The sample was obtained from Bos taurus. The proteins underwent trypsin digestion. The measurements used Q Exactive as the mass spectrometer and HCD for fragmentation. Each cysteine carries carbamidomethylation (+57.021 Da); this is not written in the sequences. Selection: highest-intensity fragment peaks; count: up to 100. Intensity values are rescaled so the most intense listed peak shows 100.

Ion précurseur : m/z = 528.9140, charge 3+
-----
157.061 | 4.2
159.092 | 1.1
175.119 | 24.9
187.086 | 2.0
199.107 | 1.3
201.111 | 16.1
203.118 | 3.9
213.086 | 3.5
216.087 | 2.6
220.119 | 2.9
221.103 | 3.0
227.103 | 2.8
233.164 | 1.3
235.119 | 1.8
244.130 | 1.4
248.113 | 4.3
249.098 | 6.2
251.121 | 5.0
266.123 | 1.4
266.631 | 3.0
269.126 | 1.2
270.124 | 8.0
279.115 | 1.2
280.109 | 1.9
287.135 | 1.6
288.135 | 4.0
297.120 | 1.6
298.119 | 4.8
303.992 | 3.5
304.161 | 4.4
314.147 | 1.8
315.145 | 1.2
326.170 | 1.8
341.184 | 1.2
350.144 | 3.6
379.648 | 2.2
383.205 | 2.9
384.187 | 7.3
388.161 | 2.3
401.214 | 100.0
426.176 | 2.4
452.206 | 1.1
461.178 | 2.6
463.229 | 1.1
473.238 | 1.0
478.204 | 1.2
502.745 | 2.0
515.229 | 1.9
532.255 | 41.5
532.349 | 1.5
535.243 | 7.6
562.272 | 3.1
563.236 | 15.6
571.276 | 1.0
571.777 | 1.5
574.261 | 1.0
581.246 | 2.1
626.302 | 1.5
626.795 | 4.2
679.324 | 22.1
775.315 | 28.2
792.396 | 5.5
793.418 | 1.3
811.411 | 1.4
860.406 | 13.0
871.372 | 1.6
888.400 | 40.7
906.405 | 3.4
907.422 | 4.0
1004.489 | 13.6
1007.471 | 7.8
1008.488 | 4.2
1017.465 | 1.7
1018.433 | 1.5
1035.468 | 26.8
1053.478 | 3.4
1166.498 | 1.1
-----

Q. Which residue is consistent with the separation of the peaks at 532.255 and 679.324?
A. The gap equals 147.069 and corresponds to phenylalanine (F), which has a residue mass of 147.068.

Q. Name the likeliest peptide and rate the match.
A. EWQHPDLFMPER - 99%

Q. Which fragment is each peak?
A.
m/z 159.09: immonium W
m/z 175.12: y1+
m/z 199.11: int PE-CO
m/z 201.11: y3++
m/z 213.09: int PD
m/z 227.10: int PE
m/z 235.12: int HP
m/z 251.12: int FM-CO
m/z 266.12: int QH
m/z 266.63: y4++
m/z 279.12: int FM
m/z 287.14: y2-NH3+
m/z 288.14: a2+
m/z 298.12: b2-H2O+
m/z 304.16: y2+
m/z 315.15: int WQ
m/z 326.17: int PDL
m/z 350.14: int HPD
m/z 383.21: y3-H2O+
m/z 384.19: y3-NH3+
m/z 388.16: b6-H2O++
m/z 401.21: y3+
m/z 426.18: b3-H2O+
m/z 452.21: int WQH
m/z 463.23: int HPDL
m/z 473.24: int PDLF
m/z 478.20: int QHPD
m/z 502.75: y8++
m/z 515.23: y4-NH3+
m/z 532.26: y4+
m/z 562.27: y9-H2O++
m/z 563.24: b4-H2O+
m/z 571.28: y9++
m/z 581.25: b4+
m/z 626.30: y10-H2O++
m/z 626.80: y10-NH3++
m/z 679.32: y5+
m/z 775.32: b6-H2O+
m/z 888.40: b7-H2O+
m/z 906.41: b7+
m/z 1004.49: y8+
m/z 1035.47: b8-H2O+
m/z 1053.48: b8+
m/z 1166.50: b9-H2O+